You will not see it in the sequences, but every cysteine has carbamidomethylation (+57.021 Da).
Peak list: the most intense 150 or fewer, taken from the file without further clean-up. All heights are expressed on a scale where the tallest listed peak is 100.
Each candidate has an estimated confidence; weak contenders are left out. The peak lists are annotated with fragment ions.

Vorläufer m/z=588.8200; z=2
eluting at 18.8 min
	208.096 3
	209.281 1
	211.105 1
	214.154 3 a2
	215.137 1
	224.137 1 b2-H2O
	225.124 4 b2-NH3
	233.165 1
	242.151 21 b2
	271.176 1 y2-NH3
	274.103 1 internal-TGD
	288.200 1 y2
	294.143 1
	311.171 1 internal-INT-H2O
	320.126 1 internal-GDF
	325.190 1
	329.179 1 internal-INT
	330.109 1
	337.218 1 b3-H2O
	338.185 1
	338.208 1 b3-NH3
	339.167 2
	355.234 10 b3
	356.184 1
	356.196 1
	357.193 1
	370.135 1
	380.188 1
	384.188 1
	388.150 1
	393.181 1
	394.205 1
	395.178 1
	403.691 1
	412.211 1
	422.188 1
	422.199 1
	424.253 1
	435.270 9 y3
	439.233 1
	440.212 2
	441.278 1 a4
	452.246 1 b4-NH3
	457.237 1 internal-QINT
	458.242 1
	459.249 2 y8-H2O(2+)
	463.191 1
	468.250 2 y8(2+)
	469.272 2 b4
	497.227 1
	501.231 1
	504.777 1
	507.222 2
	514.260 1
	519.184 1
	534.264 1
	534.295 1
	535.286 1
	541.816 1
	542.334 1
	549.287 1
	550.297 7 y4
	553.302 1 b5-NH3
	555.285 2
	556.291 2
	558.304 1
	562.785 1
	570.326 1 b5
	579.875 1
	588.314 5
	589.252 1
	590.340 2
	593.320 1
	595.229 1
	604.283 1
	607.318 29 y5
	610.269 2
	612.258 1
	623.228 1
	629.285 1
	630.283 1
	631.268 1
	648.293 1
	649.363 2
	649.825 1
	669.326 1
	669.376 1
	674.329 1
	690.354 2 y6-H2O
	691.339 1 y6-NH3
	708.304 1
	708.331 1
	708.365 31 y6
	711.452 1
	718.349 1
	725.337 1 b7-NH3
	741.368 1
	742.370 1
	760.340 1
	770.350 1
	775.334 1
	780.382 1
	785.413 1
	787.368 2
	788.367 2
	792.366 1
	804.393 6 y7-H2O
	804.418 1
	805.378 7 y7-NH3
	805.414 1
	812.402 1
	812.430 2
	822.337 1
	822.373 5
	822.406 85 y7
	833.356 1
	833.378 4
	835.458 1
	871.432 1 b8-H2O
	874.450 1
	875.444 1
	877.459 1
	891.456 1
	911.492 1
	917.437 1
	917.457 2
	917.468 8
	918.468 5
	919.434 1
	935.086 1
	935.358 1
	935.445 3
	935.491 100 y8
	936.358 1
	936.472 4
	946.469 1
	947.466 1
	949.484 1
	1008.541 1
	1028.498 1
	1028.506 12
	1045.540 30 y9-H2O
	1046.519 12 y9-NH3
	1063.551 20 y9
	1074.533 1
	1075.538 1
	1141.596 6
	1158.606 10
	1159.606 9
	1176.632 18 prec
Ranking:
1. IQINTGDFLR | 99%
Monoisotopic mass: 1175.6299 Da | Explained intensity: 73% | Bond coverage: 8 of 9 | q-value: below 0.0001 | Source protein: MotA/TolQ/ExbB proton channel (Amuc_0287, B2UMS3) | Position in protein: 36-45 | Taxon: Akkermansia muciniphila | Precursor neutral mass: 1175.625 Da | Order not fixed by the main ion series: L9-R10

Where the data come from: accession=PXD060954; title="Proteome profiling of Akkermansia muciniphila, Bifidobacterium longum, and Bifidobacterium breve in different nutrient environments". Biological source: Akkermansia muciniphila ATCC BAA-835. Conditions of this sample: strain: ATCC BAA-835; treatment: monoculture; medium: BHI base medium; material: cell pellet; time: 24 h. The digest was prepared with trypsin. Tandem mass spectra were obtained on timsTOF Pro.